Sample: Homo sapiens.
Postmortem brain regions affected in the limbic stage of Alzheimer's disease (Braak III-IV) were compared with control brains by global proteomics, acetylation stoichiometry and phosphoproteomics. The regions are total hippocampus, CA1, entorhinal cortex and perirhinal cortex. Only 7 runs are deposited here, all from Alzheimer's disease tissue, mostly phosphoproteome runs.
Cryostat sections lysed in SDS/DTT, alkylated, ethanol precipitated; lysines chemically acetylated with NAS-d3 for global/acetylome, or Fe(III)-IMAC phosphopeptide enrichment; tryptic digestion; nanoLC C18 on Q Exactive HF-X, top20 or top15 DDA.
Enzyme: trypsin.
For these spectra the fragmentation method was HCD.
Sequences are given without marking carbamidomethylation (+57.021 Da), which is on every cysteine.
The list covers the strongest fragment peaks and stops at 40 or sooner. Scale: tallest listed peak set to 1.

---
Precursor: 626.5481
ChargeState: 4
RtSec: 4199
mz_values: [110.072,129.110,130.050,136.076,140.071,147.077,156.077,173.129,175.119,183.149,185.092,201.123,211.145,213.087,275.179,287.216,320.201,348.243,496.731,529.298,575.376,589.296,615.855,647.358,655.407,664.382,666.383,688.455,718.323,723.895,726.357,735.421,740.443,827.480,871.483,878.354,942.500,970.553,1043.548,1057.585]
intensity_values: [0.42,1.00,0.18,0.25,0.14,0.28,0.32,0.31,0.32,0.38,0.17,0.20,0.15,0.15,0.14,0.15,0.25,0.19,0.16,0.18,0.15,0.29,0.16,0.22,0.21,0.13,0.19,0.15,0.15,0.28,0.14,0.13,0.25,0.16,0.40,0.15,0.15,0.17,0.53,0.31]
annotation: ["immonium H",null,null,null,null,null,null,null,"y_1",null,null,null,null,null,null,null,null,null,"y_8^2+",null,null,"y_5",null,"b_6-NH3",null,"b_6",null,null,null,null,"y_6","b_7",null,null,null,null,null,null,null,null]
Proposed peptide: TIHQLAASSQDMIDHEHPESTR, 0.90
Modifications: none
Mass error: +3.0 ppm
Share of listed intensity explained: 19%
From protein: Spectrin beta chain, non-erythrocytic 2 (SPTBN2, O15020)
Protein's organism: Homo sapiens
Observed mass: 2502.163 Da
Cleavage: one end was not made by the enzyme